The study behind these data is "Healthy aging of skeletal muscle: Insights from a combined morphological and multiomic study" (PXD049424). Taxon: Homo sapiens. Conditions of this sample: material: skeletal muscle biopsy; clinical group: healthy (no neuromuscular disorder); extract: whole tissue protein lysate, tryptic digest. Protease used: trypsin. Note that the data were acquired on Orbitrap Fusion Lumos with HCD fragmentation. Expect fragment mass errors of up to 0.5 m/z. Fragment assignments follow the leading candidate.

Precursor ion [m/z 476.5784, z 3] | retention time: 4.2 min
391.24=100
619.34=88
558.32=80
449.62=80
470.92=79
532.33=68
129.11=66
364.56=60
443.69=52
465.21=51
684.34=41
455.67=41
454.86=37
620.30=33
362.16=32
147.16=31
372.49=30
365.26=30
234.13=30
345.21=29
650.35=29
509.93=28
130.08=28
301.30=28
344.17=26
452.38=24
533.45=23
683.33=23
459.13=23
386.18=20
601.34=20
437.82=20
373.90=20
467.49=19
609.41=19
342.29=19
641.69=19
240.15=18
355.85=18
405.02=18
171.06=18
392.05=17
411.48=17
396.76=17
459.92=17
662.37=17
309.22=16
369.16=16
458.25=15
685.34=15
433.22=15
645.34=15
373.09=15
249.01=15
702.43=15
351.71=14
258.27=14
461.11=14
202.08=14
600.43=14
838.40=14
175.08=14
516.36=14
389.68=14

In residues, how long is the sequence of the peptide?
The peptide is 12 residues long.

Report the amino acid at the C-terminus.
Lysine (K).

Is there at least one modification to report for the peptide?
Yes, the following: oxidation on M6.

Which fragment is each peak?
y1: 147.16
y2: 234.13
y3: 362.16
y5: 532.33
y6: 619.34
y11++: 650.35
b3: 386.18
b5: 662.37
y3-H2O: 344.17
y3-NH3: 345.21
y4-NH3: 458.25
b2-NH3: 240.15
b3-NH3: 369.16
b5-NH3: 645.34
y1-H2O or b2++: 129.11
parent-H2O+++: 470.92
y5 isotope: 533.45
y6 isotope: 620.30

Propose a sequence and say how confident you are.
KKEFEM(+15.99)SGLQSK
Conf.: 99%